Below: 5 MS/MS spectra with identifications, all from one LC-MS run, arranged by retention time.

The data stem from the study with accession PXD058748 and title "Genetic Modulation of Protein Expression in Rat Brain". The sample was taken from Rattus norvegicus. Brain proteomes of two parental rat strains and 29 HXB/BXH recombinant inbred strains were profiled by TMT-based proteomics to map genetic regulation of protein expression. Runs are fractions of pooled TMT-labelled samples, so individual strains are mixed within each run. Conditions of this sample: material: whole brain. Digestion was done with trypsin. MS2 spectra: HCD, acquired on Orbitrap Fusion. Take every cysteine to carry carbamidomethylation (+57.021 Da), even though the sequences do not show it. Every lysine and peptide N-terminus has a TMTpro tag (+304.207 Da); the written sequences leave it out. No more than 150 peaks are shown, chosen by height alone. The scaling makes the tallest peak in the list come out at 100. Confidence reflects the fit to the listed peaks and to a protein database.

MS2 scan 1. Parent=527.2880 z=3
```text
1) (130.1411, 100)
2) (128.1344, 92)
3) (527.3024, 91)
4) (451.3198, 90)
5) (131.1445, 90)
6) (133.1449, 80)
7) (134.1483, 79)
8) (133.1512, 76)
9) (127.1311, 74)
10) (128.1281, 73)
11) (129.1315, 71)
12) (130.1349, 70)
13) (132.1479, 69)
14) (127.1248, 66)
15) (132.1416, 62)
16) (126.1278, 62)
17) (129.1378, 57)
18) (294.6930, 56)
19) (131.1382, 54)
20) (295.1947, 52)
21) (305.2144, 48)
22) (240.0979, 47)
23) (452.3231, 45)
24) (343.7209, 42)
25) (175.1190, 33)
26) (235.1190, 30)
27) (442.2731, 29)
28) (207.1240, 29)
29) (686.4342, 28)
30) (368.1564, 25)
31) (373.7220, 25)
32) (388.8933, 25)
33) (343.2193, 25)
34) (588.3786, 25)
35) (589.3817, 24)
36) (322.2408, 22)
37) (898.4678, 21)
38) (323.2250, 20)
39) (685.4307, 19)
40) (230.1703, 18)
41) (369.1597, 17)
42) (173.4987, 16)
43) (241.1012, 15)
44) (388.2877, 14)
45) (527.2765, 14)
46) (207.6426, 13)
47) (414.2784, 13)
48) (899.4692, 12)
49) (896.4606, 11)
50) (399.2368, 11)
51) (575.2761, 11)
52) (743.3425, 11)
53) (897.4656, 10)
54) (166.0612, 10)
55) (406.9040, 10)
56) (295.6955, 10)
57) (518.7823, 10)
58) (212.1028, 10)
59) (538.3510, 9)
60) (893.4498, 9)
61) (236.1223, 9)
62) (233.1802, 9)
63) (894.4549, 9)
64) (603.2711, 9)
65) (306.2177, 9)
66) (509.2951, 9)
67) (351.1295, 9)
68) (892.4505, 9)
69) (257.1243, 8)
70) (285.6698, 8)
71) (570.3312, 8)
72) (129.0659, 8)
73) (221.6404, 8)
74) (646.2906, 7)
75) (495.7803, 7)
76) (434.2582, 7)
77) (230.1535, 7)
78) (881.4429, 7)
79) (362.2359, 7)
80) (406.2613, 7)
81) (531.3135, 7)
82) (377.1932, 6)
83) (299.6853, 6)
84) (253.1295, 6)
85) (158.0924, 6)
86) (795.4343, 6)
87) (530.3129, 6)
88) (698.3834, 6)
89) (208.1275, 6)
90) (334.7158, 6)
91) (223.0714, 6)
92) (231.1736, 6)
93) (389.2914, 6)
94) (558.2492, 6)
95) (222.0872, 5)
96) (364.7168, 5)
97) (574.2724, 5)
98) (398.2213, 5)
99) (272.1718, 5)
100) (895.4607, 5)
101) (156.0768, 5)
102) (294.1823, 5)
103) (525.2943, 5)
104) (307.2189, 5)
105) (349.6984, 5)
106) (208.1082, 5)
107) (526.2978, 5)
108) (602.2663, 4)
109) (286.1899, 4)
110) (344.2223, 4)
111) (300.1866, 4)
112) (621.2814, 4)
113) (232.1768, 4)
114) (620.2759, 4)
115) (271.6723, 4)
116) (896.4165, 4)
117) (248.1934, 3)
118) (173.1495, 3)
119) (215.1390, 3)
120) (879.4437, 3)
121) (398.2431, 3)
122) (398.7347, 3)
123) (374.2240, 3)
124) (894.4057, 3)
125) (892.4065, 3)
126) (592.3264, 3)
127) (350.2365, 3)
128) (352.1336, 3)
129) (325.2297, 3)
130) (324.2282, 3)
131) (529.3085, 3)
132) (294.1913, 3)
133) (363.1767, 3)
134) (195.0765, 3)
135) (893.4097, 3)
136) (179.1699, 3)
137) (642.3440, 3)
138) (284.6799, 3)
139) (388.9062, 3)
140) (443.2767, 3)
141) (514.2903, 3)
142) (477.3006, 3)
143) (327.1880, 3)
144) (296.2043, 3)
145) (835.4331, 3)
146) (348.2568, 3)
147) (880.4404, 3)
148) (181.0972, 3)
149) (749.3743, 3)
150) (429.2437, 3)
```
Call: HQQSPCSK
How sure: highly likely, 95%
Peaks accounted for: 130.1411 reporter ion, 128.1344 reporter ion, 451.3198 y1, 131.1445 reporter ion, 133.1449 reporter ion, 134.1483 reporter ion, 133.1512 reporter ion, 127.1311 reporter ion, 128.1281 reporter ion, 129.1315 reporter ion, 130.1349 reporter ion, 132.1479 reporter ion, 127.1248 reporter ion, 132.1416 reporter ion, 126.1278 reporter ion, 129.1378 reporter ion, 131.1382 reporter ion, 305.2144 tag ion, 452.3231 y1 iso1, 442.2731 b1, 414.2784 a1, 538.3510 y2, 306.2177 tag ion iso1, 285.6698 b2^2, 570.3312 b2, 221.6404 b1^2, 795.4343 y4, 698.3834 b3, 398.2213 y4^2, 349.6984 b3^2, 443.2767 b1 iso1

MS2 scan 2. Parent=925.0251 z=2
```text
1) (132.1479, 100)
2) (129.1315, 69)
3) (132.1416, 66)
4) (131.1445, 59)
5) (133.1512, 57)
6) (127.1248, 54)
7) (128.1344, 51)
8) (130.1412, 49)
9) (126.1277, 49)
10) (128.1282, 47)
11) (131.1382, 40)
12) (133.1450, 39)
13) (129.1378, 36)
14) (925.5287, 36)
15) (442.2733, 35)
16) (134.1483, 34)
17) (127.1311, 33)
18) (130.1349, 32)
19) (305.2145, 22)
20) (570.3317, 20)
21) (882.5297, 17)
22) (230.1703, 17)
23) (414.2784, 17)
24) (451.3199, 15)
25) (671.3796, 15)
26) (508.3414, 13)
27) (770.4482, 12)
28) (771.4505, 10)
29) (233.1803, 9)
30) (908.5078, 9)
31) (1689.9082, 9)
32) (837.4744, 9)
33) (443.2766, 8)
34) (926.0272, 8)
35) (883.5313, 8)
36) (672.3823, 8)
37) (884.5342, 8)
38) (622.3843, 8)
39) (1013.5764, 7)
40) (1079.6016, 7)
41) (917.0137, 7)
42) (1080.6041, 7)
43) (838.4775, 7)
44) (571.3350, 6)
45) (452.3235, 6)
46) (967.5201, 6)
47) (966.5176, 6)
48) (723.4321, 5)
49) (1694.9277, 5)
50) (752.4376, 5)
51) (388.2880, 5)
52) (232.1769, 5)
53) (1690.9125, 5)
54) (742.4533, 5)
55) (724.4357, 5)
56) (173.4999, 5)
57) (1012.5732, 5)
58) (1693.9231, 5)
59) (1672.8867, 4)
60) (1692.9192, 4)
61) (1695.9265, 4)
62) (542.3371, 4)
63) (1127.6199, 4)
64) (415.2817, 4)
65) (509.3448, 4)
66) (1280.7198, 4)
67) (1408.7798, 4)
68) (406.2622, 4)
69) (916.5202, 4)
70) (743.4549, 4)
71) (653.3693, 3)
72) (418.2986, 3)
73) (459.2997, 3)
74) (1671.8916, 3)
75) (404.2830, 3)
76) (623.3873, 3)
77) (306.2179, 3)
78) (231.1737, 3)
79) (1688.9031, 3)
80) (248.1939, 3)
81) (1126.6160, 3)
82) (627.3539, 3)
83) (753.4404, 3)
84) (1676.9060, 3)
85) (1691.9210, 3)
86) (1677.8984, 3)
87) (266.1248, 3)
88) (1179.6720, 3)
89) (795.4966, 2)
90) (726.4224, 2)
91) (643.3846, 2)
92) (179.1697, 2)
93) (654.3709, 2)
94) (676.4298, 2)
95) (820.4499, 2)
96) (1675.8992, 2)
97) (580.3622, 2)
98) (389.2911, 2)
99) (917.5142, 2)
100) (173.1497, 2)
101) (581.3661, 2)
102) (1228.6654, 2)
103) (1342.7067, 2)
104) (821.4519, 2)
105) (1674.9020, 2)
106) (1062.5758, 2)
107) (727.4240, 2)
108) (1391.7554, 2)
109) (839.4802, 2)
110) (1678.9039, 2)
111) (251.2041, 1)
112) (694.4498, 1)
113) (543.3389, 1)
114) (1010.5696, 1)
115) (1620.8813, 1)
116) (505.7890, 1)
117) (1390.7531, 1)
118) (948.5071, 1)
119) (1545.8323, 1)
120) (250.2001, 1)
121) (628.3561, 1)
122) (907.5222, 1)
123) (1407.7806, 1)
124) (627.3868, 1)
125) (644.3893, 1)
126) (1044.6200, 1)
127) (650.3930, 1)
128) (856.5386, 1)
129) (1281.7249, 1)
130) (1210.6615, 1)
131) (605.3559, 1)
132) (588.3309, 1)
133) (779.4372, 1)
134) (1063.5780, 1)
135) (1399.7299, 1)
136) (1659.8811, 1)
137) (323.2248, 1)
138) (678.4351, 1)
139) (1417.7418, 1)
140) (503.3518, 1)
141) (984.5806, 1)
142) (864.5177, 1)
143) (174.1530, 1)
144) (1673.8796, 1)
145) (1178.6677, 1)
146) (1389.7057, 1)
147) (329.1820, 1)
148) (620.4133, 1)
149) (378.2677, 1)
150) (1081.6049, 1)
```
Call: HQTVLENTNGK
How sure: almost certain, 99%
Peaks accounted for: 132.1479 reporter ion, 129.1315 reporter ion, 132.1416 reporter ion, 131.1445 reporter ion, 133.1512 reporter ion, 127.1248 reporter ion, 128.1344 reporter ion, 130.1412 reporter ion, 126.1277 reporter ion, 128.1282 reporter ion, 131.1382 reporter ion, 133.1450 reporter ion, 129.1378 reporter ion, 442.2733 b1, 134.1483 reporter ion, 127.1311 reporter ion, 130.1349 reporter ion, 305.2145 tag ion, 570.3317 b2, 414.2784 a1, 451.3199 y1, 671.3796 b3, 508.3414 y2, 770.4482 b4, 771.4505 b4 iso1, 837.4744 y5, 443.2766 b1 iso1, 672.3823 b3 iso1, 622.3843 y3, 1079.6016 y7, 917.0137 prec-17^2 iso1, 1080.6041 y7 iso1, 838.4775 y5 iso1, 571.3350 b2 iso1, 452.3235 y1 iso1, 967.5201 y6 iso1, 966.5176 y6, 723.4321 y4, 752.4376 b4-18, 742.4533 a4, 724.4357 y4 iso1, 1012.5732 b6, 542.3371 a2, 415.2817 a1 iso1, 509.3448 y2 iso1, 916.5202 prec-17^2, 743.4549 a4 iso1, 653.3693 b3-18, 623.3873 y3 iso1, 306.2179 tag ion iso1, 1126.6160 b7, 753.4404 b4-18 iso1, 643.3846 a3, 654.3709 b3-18 iso1, 820.4499 y5-17, 917.5142 prec-17^2 iso2, 821.4519 y5-17 iso1, 1062.5758 y7-17, 1391.7554 y10-17 iso1, 839.4802 y5 iso2, 543.3389 a2 iso1, 1390.7531 y10-17, 948.5071 y6-18, 1407.7806 y10, 644.3893 a3 iso1, 605.3559 y3-17, 1063.5780 y7-17 iso1, 984.5806 a6, 1178.6677 y8, 329.1820 internal QTV, 1081.6049 y7 iso2

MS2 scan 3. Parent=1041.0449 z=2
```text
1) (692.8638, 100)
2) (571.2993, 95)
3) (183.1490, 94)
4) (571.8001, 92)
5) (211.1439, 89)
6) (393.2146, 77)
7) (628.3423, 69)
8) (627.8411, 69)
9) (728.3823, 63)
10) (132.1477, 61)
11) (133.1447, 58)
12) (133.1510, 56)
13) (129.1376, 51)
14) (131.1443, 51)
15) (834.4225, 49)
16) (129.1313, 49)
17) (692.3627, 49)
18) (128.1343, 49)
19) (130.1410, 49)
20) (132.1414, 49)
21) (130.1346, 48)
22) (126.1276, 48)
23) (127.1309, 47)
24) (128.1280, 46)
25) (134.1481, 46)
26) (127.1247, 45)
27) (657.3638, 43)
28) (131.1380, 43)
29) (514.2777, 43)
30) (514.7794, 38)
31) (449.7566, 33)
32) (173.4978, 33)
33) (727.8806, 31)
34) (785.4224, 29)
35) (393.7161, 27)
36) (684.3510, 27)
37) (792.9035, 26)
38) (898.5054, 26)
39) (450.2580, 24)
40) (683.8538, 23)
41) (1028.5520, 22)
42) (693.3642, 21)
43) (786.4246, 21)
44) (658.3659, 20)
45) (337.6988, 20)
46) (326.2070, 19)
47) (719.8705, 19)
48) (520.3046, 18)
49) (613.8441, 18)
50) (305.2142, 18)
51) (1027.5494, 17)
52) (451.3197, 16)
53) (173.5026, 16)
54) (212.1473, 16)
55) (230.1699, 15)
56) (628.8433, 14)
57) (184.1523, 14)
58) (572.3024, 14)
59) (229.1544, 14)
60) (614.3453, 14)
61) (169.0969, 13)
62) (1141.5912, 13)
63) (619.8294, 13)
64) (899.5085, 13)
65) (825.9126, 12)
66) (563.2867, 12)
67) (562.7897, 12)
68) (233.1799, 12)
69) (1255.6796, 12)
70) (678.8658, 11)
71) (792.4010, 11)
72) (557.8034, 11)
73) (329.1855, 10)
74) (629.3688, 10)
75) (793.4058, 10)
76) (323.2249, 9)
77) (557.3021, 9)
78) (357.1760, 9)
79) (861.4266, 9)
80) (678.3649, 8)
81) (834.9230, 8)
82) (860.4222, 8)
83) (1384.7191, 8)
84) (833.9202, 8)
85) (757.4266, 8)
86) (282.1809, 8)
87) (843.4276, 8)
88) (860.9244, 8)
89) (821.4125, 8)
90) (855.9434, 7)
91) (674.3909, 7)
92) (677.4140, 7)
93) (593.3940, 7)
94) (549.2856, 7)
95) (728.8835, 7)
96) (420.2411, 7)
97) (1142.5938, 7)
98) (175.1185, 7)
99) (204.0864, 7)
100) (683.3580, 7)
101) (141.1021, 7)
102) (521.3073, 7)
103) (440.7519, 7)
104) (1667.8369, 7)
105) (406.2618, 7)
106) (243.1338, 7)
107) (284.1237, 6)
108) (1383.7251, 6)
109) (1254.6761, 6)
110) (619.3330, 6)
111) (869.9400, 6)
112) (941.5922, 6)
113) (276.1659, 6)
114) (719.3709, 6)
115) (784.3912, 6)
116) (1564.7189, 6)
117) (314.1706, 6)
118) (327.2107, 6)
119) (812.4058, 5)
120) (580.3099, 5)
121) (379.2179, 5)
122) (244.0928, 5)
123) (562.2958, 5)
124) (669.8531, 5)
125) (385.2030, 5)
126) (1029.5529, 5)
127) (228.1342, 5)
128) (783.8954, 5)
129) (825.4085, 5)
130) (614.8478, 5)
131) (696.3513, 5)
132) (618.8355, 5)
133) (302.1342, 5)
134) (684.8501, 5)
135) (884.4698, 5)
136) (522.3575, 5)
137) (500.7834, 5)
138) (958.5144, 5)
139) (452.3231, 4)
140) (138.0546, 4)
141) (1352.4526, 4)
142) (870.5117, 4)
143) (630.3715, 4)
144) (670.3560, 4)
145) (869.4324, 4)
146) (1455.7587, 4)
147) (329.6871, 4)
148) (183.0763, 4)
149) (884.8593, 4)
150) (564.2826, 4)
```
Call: TNHQLENLEAETAPLP
How sure: almost certain, 99%
Peaks accounted for: 211.1439 y2-18, 628.3423 b8^2 iso1, 627.8411 b8^2, 132.1477 reporter ion, 133.1447 reporter ion, 133.1510 reporter ion, 129.1376 reporter ion, 131.1443 reporter ion, 129.1313 reporter ion, 692.3627 b9^2, 128.1343 reporter ion, 130.1410 reporter ion, 132.1414 reporter ion, 130.1346 reporter ion, 126.1276 reporter ion, 127.1309 reporter ion, 128.1280 reporter ion, 134.1481 reporter ion, 127.1247 reporter ion, 657.3638 b3, 131.1380 reporter ion, 727.8806 b10^2, 785.4224 b4, 684.3510 b9-17^2 iso1, 898.5054 b5, 683.8538 b9-17^2, 786.4246 b4 iso1, 658.3659 b3 iso1, 326.2070 y3, 520.3046 b2, 305.2142 tag ion, 1027.5494 b6, 212.1473 y2-18 iso1, 628.8433 b8^2 iso2, 229.1544 y2, 1141.5912 b7, 899.5085 b5 iso1, 792.4010 b11^2, 629.3688 a3, 357.1760 internal LEN, 1384.7191 b9 iso1, 833.9202 b12-18^2, 757.4266 a4, 282.1809 internal APL, 1142.5938 b7 iso1, 683.3580 b9-18^2, 521.3073 b2 iso1, 406.2618 b1, 284.1237 internal AET-18, 1383.7251 b9, 1254.6761 b8, 619.3330 b8-17^2, 869.9400 b13-18^2 iso1, 719.3709 b10-17^2, 784.3912 b11-17^2 iso1, 314.1706 internal LEA, 327.2107 y3 iso1, 783.8954 b11-17^2, 618.8355 b8-18^2, 302.1342 internal AET, 684.8501 b9-17^2 iso2, 870.5117 a5, 630.3715 a3 iso1, 869.4324 b13-18^2

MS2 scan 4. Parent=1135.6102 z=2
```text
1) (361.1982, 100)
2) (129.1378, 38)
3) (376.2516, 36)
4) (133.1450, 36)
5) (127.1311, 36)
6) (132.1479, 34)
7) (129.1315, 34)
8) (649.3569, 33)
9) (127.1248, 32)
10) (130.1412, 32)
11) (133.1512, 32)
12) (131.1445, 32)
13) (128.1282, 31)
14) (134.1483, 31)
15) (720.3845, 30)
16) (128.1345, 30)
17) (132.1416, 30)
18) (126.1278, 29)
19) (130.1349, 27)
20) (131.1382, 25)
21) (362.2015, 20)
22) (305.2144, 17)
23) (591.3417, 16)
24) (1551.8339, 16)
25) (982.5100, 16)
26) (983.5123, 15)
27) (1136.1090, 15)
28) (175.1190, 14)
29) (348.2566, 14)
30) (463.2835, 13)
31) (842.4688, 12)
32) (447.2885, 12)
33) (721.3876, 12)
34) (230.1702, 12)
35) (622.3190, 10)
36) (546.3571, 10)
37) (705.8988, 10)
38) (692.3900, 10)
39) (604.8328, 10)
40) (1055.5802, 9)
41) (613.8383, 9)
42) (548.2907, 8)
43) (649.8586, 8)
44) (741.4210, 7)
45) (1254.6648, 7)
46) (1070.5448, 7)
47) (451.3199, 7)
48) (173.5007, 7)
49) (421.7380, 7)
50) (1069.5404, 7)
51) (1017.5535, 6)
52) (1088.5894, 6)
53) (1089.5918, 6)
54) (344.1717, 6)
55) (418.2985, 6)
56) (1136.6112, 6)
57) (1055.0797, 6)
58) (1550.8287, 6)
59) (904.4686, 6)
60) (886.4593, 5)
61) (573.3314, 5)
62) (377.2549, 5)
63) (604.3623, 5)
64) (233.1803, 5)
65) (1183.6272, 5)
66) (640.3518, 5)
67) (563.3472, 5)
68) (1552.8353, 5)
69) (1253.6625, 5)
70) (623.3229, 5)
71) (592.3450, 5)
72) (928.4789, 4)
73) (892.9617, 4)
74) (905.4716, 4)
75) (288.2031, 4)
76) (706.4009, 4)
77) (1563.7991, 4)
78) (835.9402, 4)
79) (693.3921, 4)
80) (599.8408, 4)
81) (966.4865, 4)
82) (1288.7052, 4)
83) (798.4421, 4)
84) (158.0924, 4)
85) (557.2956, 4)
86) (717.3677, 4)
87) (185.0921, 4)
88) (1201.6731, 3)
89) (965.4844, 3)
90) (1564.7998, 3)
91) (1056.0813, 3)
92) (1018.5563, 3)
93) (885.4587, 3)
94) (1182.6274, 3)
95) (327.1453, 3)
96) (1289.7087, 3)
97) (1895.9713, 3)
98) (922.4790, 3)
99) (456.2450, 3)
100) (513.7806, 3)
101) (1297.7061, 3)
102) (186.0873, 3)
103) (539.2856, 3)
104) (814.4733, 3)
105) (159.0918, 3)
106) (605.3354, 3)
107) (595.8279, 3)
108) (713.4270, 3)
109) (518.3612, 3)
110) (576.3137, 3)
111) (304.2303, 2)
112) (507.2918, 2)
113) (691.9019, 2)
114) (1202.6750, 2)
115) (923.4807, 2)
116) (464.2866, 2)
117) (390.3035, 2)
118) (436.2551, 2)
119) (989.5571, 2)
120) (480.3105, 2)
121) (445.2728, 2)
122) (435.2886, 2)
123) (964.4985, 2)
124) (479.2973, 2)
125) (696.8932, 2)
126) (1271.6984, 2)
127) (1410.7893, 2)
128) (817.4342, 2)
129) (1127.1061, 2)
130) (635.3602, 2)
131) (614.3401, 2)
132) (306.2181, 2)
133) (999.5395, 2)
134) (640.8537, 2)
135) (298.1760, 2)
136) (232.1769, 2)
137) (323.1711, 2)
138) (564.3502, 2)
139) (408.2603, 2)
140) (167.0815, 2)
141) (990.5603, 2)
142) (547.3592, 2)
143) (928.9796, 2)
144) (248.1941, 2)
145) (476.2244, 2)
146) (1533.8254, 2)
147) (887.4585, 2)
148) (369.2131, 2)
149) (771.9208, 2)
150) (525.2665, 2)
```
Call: ASQEPSIALSPPAGLADWR
How sure: almost certain, 99%
Peaks accounted for: 361.1982 y2, 129.1378 reporter ion, 376.2516 b1, 133.1450 reporter ion, 127.1311 reporter ion, 132.1479 reporter ion, 129.1315 reporter ion, 127.1248 reporter ion, 130.1412 reporter ion, 133.1512 reporter ion, 131.1445 reporter ion, 128.1282 reporter ion, 134.1483 reporter ion, 720.3845 b4, 128.1345 reporter ion, 132.1416 reporter ion, 126.1278 reporter ion, 130.1349 reporter ion, 131.1382 reporter ion, 362.2015 y2 iso1, 305.2144 tag ion, 591.3417 b3, 982.5100 y9, 983.5123 y9 iso1, 175.1190 y1, 348.2566 a1, 463.2835 b2, 721.3876 b4 iso1, 692.3900 a4, 1254.6648 y12 iso1, 1070.5448 y10 iso1, 1069.5404 y10, 1017.5535 b7, 1088.5894 b8, 1089.5918 b8 iso1, 344.1717 y2-17, 1550.8287 y15, 904.4686 b6, 886.4593 b6-18, 573.3314 b3-18, 377.2549 b1 iso1, 563.3472 a3, 1253.6625 y12, 592.3450 b3 iso1, 905.4716 b6 iso1, 693.3921 a4 iso1, 966.4865 y9-17 iso1, 1288.7052 b10, 158.0924 y1-17, 717.3677 y6, 185.0921 internal PS, 1201.6731 b9, 965.4844 y9-17, 1018.5563 b7 iso1, 885.4587 y8, 1182.6274 y11, 1289.7087 b10 iso1, 159.0918 Imm-W, 507.2918 internal PPAGLA, 1202.6750 b9 iso1, 464.2866 b2 iso1, 436.2551 internal PPAGL, 989.5571 a7, 445.2728 b2-18, 435.2886 a2, 964.4985 y9-18, 817.4342 b5, 306.2181 tag ion iso1, 999.5395 b7-18, 298.1760 internal PSI, 323.1711 internal PPAG, 564.3502 a3 iso1, 167.0815 internal PS-18, 990.5603 a7 iso1, 476.2244 y3, 887.4585 b6-18 iso1, 369.2131 internal PSIA, 525.2665 internal PAGLAD

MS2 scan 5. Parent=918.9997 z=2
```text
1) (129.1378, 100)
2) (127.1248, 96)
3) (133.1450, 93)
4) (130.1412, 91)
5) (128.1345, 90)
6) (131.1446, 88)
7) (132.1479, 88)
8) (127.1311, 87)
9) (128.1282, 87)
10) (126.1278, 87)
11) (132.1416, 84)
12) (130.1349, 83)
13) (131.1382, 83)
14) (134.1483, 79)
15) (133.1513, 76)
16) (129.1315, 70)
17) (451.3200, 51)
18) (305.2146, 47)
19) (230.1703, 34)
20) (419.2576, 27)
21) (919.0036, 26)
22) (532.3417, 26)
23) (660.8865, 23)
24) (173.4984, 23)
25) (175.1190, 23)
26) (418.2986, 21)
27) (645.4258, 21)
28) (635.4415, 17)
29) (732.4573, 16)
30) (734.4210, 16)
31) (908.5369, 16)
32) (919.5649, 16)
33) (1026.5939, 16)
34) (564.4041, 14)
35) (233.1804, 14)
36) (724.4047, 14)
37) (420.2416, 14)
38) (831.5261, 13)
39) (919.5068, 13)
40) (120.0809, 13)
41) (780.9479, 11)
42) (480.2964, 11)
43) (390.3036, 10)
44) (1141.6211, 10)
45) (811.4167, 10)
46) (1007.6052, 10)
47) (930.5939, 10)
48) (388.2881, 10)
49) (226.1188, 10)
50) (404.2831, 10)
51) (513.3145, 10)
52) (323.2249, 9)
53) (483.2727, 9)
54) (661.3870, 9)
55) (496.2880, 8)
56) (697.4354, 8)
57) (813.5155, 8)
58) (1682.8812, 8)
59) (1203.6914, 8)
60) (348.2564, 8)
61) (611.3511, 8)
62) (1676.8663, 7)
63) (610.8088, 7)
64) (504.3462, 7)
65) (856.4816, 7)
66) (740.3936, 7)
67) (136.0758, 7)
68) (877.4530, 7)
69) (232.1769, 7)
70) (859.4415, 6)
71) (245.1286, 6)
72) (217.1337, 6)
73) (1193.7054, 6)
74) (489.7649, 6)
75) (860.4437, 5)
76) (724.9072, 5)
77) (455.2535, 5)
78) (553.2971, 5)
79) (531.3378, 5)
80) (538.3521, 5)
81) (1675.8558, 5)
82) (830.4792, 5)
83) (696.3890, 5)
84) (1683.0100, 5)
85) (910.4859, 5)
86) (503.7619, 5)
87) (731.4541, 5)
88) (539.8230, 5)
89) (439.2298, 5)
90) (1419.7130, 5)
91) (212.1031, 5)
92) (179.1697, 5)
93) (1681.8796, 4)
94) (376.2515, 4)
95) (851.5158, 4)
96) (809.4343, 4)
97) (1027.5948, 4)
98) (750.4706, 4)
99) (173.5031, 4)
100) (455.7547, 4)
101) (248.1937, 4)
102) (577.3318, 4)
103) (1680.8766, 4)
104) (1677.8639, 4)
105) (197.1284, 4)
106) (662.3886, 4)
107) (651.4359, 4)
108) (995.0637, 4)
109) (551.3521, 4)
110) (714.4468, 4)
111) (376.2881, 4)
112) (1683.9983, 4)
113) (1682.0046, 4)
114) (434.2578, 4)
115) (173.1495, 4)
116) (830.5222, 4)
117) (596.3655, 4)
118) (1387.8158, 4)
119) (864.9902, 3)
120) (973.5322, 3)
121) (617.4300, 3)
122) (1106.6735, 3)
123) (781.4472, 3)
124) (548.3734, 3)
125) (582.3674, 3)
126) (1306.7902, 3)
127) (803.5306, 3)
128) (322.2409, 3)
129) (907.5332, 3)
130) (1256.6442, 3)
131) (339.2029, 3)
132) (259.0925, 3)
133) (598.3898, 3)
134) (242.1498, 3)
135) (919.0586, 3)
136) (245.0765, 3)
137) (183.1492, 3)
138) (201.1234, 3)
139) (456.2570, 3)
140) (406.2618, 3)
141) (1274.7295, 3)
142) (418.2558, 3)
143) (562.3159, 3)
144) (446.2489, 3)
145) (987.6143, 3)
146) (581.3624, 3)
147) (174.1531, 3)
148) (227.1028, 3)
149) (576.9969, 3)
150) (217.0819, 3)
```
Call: LYDDVTEALPQLR
How sure: highly likely, 90%
Peaks accounted for: 129.1378 reporter ion, 127.1248 reporter ion, 133.1450 reporter ion, 130.1412 reporter ion, 128.1345 reporter ion, 131.1446 reporter ion, 132.1479 reporter ion, 127.1311 reporter ion, 128.1282 reporter ion, 126.1278 reporter ion, 132.1416 reporter ion, 130.1349 reporter ion, 131.1382 reporter ion, 134.1483 reporter ion, 133.1513 reporter ion, 129.1315 reporter ion, 305.2146 tag ion, 919.0036 prec^2, 175.1190 y1, 418.2986 b1, 1026.5939 y9, 919.5068 prec^2 iso1, 390.3036 a1, 1141.6211 y10, 811.4167 b4, 513.3145 y4, 496.2880 y4-17, 697.4354 y6, 136.0758 Imm-Y, 696.3890 b3, 910.4859 b5, 1419.7130 y12, 1027.5948 y9 iso1, 1256.6442 y11, 581.3624 b2